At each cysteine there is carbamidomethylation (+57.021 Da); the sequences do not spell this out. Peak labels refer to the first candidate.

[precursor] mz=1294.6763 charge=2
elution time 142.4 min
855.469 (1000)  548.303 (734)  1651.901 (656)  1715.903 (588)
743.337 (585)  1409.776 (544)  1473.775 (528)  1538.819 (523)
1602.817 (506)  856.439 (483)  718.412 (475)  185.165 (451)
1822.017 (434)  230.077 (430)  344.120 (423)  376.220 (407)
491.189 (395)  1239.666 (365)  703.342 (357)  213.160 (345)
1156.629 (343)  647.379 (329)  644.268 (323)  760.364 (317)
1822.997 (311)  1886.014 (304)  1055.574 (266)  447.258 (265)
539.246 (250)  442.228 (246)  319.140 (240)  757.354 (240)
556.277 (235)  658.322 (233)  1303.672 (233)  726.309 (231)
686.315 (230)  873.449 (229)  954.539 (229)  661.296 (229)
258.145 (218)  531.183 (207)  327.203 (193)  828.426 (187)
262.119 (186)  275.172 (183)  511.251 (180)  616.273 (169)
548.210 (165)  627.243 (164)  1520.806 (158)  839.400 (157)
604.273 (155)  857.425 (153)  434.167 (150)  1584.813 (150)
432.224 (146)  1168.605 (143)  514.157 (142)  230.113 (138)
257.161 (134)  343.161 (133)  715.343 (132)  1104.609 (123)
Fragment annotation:
ion	m/z
y2+	275.172
y3+	376.220
y4+	447.258
y5+	548.303
y6+	647.379
y7+	718.412
y8+	855.469
y9+	954.539
y11+	1156.629
y12+	1303.672
y14+	1473.775
y15+	1602.817
y16+	1715.903
y18+	1886.014
b2+	213.160
b3+	327.203
b4+	442.228
b5+	556.277
b6+	703.342
b7+	760.364
b8+	873.449
y2-H2O+	257.161
y2-NH3+	258.145
y12-CH4SO+	1239.666
y14-CH4SO+	1409.776
y15-CH4SO+	1538.819
y15-H2O+	1584.813
y16-CH4SO+	1651.901
y18-CH4SO+	1822.017
b5-NH3+	539.246
b6-NH3+	686.315
b7-NH3+	743.337
a2+	185.165
ND internal	230.077
TQ internal	230.113
NF internal	262.119
NFG internal	319.140
IND internal	343.161
NDN internal	344.120
NFGI internal	432.224
DNFG internal	434.167
NDNF internal	491.189
Call: VINDNFGIIEGLM[+15.9949]TTVHAVTATQK - firm, 99%
Modified residues: oxidation on M13; Elemental formula: C113H186N30O37S; Calculated mass: 2587.3316 Da; Precursor mass error: +2.5 ppm; Intensity explained: 77%; Bonds covered: 19 of 23; Observed mass: 2587.338 Da

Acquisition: Organisms in this study: Caenorhabditis elegans and Homo sapiens. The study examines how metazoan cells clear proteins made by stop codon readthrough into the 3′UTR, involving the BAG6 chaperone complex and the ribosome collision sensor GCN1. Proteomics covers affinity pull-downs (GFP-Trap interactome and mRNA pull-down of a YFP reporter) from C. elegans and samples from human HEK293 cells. Proteins were proteolysed with trypsin. Mass spectrometer: Q Exactive HF. Fragmentation method: HCD.